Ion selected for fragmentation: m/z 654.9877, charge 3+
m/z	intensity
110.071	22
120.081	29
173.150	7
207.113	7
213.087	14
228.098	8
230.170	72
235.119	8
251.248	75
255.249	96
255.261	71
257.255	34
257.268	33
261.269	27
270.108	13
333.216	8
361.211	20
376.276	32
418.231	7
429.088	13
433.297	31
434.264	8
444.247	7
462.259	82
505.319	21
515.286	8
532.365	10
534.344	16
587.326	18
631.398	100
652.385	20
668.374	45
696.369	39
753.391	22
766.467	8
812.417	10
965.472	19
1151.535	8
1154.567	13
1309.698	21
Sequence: (+229.16)-MTPHGPDADC(+57.02)FEK(+229.16)
Confidence: very strong
Competing matches: n/a
Monoisotopic mass: 1961.9381 Da | Bond coverage: 9 of 12 | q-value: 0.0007 | Species: Cyprinodon variegatus | Observed mass: 1961.941 Da | Termini: one end was not made by the enzyme | Order not shown by the fragments: P3-H4, P6-D7, A8-D9
Explained peaks:
110.071  Imm-H
120.081  Imm-F
230.170  tag ion
270.108  int. GPD
333.216  a1
361.211  b1
376.276  y1
434.264  a2
444.247  b2-18
462.259  b2
505.319  y2
652.385  y3
668.374  a4
696.369  b4
753.391  b5
812.417  y4
965.472  b7
1151.535  b9

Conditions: Sample: Cyprinodon variegatus. Experimental condition: run type: fraction series; material: liver; sex: male; TMT mix: 5 ethinyl estradiol 100 ng/L pools and 5 solvent control (DMSO) pools; time: 7 days exposure. Enzyme: trypsin. Run on LTQ Orbitrap Elite.